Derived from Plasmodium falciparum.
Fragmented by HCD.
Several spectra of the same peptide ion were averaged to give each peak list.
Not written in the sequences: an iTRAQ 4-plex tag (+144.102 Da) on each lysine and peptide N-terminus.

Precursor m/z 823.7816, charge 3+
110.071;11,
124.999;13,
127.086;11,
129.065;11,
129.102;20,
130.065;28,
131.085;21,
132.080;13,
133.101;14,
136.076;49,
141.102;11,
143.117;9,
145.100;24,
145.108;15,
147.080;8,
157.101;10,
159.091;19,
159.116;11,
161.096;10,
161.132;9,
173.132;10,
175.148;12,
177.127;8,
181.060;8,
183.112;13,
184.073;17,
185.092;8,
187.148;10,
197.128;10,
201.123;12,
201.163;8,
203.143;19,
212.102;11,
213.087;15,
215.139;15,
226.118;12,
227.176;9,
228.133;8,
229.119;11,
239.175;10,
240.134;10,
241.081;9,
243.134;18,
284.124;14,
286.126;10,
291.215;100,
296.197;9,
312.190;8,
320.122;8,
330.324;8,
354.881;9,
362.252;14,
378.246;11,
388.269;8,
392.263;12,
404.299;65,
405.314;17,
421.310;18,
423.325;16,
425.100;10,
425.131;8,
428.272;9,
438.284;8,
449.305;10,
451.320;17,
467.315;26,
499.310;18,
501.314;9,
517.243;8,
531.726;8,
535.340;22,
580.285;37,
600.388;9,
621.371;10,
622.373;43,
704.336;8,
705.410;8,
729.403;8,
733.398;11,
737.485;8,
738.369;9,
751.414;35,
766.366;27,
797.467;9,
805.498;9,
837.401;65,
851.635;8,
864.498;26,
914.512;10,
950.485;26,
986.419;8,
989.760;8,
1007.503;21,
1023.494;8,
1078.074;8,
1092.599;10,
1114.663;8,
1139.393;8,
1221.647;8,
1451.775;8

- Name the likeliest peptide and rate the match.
  GYTNWAIGLSVADLIESMLK
Estimated probability: 99%

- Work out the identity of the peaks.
  291.215 y1, 837.401 b6, 404.299 y2, 136.076 imm(Y), 622.373 y4, 580.285 b4, 751.414 y5, 766.366 b5, 950.485 b7, 864.498 y6, 535.340 y3, 1007.503 b8, 159.091 imm(W), 145.108 whole tag, 733.398 y5-18, 738.369 a5

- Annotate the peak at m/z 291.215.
  m/z 291.215 is identified as y1, representing the last residue (K), charge 1+.

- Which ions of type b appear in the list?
  b4, b5, b6, b7 and b8.